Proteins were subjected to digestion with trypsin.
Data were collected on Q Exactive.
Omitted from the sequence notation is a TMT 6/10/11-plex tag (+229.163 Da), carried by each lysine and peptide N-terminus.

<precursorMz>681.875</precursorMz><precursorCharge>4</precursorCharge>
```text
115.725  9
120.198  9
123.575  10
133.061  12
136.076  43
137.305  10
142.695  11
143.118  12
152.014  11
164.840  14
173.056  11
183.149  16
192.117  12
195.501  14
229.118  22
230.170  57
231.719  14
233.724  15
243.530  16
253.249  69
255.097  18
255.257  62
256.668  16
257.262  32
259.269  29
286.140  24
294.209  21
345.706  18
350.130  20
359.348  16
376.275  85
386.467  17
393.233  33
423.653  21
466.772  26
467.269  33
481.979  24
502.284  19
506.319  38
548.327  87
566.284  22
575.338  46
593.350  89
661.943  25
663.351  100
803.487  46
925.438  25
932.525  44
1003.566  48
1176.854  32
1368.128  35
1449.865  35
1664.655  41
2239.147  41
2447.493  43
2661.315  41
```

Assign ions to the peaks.
136.076,Imm-Y
230.170,tag ion
286.140,IDG internal
376.275,y1+
393.233,b1+
466.772,y7++
506.319,b2+
548.327,y3+
575.338,b3-H2O+
593.350,b3+
663.351,y4+
803.487,b5+
932.525,b6+
1003.566,b7+

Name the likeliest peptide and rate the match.
YLSPIEAVEYGIIDGVIDGDK
Posterior probability: 99%
Other candidates: none

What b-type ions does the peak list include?
b1, b2, b3, b5, b6 and b7.